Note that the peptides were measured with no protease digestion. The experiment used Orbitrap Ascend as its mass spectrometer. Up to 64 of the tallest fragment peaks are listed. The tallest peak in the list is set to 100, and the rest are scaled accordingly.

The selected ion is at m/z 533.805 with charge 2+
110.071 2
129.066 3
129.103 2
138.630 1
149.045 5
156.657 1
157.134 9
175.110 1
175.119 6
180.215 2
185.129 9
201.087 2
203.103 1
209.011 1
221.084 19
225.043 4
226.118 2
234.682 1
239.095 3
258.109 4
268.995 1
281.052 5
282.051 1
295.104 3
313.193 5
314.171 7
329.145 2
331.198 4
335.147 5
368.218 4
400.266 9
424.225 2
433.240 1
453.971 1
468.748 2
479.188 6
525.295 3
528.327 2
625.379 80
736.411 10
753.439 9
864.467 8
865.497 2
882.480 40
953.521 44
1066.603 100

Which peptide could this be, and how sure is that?
* IAEQPQPKR (0.99)

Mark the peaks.
a2 = 157.134, y1 = 175.119, b2 = 185.129, internal-AE = 201.087, internal-QP = 226.118, internal-EQ = 258.109, y5++ = 313.193, b3 = 314.171, internal-AEQ = 329.145, y3 = 400.266, y8-NH3++ = 468.748, parent-NH3++ = 525.295, y4 = 528.327, y5 = 625.379, y6-NH3 = 736.411, y6 = 753.439, y7-H2O = 864.467, y7 = 882.480, y8 = 953.521, parent = 1066.603